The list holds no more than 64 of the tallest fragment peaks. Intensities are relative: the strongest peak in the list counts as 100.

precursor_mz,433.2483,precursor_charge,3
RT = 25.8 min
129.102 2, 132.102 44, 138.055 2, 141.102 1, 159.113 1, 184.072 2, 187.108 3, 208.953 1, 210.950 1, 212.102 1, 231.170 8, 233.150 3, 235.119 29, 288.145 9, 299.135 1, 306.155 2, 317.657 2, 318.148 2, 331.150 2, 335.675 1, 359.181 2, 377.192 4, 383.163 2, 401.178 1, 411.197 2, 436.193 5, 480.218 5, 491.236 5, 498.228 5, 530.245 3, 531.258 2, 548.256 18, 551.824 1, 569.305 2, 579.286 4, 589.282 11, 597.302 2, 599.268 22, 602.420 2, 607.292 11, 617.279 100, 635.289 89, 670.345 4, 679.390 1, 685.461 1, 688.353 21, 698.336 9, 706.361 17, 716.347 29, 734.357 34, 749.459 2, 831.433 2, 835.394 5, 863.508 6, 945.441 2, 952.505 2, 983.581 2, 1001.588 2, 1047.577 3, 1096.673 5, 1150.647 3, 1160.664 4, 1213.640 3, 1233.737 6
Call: HPNSLM(+15.99)KKITL
Confidence in the match: very high, 99%
Theoretical neutral mass: 1296.7224 Da | Precursor error: +0.5 ppm | Explained intensity: 18% | Backbone bonds with an ion: 8 of 10 | Protein: Serine/threonine-protein kinase PLK1 (PLK1, P53350) | Residues: 468-478 | Species: Homo sapiens
Assigned peaks:
129.102 2 unassigned, 132.102 44 y1, 138.055 2 unassigned, 141.102 1 unassigned, 159.113 1 unassigned, 184.072 2 unassigned, 187.108 3 unassigned, 208.953 1 unassigned, 210.950 1 unassigned, 212.102 1 unassigned, 231.170 8 unassigned, 233.150 3 y2, 235.119 29 b2, 288.145 9 unassigned, 299.135 1 unassigned, 306.155 2 unassigned, 317.657 2 unassigned, 318.148 2 unassigned, 331.150 2 b3-H2O, 335.675 1 unassigned, 359.181 2 unassigned, 377.192 4 unassigned, 383.163 2 unassigned, 401.178 1 unassigned, 411.197 2 unassigned, 436.193 5 b4, 480.218 5 unassigned, 491.236 5 unassigned, 498.228 5 unassigned, 530.245 3 unassigned, 531.258 2 unassigned, 548.256 18 unassigned, 551.824 1 unassigned, 569.305 2 unassigned, 579.286 4 unassigned, 589.282 11 unassigned, 597.302 2 unassigned, 599.268 22 unassigned, 602.420 2 y5, 607.292 11 unassigned, 617.279 100 unassigned, 635.289 89 unassigned, 670.345 4 unassigned, 679.390 1 unassigned, 685.461 1 y6-CH4SO, 688.353 21 unassigned, 698.336 9 unassigned, 706.361 17 unassigned, 716.347 29 unassigned, 734.357 34 unassigned, 749.459 2 y6, 831.433 2 unassigned, 835.394 5 unassigned, 863.508 6 unassigned, 945.441 2 unassigned, 952.505 2 b8, 983.581 2 unassigned, 1001.588 2 b9-CH4SO, 1047.577 3 b9-H2O, 1096.673 5 y10-CH4SO, 1150.647 3 unassigned, 1160.664 4 y10, 1213.640 3 unassigned, 1233.737 6 unassigned

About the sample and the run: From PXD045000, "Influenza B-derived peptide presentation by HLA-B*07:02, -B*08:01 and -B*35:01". Origin (species): Homo sapiens. Sample preparation did not include digestion with a protease. Instrument | Q Exactive.